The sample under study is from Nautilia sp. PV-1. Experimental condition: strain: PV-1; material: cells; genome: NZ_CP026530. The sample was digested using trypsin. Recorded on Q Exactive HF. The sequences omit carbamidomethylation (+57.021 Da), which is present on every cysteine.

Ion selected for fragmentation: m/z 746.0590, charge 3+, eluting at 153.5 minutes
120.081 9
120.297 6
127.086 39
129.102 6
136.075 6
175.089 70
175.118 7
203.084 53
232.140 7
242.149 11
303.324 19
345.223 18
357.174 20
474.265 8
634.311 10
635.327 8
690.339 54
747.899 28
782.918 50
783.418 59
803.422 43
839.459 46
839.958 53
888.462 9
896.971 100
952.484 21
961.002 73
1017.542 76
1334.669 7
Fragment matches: -
Leading candidate: no reliable match
Observed mass: 2235.155 Da